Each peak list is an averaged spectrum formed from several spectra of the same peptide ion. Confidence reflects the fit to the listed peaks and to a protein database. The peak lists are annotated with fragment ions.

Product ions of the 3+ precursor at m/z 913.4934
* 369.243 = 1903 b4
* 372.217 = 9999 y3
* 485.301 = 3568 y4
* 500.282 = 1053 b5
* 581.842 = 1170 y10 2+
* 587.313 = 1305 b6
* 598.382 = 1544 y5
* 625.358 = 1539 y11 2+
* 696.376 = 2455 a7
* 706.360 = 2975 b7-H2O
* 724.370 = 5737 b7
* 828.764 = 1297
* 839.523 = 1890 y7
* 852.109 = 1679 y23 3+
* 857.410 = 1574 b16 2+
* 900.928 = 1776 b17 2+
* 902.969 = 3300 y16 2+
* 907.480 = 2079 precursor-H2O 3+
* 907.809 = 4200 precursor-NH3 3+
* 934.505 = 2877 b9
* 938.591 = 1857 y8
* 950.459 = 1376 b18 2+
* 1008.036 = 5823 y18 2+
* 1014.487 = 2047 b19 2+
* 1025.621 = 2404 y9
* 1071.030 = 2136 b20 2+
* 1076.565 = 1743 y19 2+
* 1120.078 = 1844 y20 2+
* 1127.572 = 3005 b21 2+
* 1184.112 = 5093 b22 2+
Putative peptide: AIAIMSHPIPNTNESHSVQIILPQK
Certainty: firm, 99%
Close rivals: none
PTMs: none; Elemental formula: C121H200N34O36S; Backbone bonds with an ion: 15 of 24; Order not shown by the fragments: A1-I2, A3-I4, P8-I9, P10-E14, P23-K25

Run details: The specimen is from Zea mays. Fragmentation by CID.